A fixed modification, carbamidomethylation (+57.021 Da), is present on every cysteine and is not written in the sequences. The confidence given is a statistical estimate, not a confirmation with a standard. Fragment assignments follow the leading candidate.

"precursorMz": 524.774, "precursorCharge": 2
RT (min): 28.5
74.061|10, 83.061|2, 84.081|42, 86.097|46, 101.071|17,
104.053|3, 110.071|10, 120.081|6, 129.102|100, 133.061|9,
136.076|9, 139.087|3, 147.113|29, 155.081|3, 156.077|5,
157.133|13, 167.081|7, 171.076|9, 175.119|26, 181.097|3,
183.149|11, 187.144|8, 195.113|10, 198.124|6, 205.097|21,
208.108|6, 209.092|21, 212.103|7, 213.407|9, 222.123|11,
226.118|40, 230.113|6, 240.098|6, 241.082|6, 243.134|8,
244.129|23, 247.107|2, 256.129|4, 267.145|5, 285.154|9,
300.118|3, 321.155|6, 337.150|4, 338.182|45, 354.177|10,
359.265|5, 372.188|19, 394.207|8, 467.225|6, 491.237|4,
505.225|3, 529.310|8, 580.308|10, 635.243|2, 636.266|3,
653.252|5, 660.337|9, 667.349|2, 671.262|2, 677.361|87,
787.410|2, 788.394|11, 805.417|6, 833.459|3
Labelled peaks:
175.119 y1
338.182 y2
467.225 y3
580.308 y4
677.361 y5
805.417 y6
244.129 b2
372.188 b3
321.155 y2-NH3
660.337 y5-NH3
787.410 y6-H2O
788.394 y6-NH3
394.207 y6-H2O++
226.118 b2-H2O
354.177 b3-H2O
243.134 internal-LE
84.081 K-NH3 immonium
86.097 L/I immonium
101.071 Q immonium
136.076 Y immonium
Shortlist:
* DKQPLEYR: very strong
Modifications: none; Taxon: Saccharomyces cerevisiae; Termini: one end was not made by the enzyme; Stretches of unproven order: D1-K2

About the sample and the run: The sample was obtained from Saccharomyces cerevisiae. Conditions of this sample: medium: YPD. Protease used: trypsin. The data come from Q Exactive HF.